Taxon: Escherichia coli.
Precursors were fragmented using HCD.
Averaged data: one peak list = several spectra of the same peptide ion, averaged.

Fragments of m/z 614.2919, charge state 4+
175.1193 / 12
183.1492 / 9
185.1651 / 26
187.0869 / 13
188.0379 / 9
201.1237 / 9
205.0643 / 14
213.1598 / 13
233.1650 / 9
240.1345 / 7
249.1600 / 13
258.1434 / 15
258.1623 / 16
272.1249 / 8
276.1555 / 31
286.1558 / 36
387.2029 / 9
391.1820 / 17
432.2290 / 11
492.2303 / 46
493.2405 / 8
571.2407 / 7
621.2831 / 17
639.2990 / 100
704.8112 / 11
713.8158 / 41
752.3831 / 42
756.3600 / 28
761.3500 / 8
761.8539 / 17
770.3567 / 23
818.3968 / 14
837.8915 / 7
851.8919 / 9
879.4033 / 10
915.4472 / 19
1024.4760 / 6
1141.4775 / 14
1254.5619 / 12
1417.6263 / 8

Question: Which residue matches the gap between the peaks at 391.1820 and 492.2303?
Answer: A difference of 101.0483 is observed; it matches threonine (T), residue mass 101.0477.

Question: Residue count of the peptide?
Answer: It contains 21 residues.

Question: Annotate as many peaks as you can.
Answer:
y3-H2O++: 187.0869
y2-H2O+: 258.1434
a2+: 258.1623
y2+: 276.1555
b2+: 286.1558
b3+: 387.2029
y3+: 391.1820
y4+: 492.2303
y4+ isotope: 493.2405
y5+: 639.2990
b13-H2O++: 704.8112
b13++: 713.8158
y6+: 752.3831
b14-H2O++: 761.3500
b14++: 770.3567
b15++: 851.8919
y7+: 915.4472

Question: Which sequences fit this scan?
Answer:
- VWTESEKN[+0.9840]HEAGGIYLFTDEK (99%)

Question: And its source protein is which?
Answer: Putative monooxygenase YdhR (ydhR, P0ACX3), residues 40 to 60.

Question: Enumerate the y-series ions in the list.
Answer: y2, y3, y4, y5, y6 and y7.

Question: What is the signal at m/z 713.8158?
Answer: m/z 713.8158 is due to b13++, that is, the first 13 residues (VWTESEKNHEAGG), charge 2+.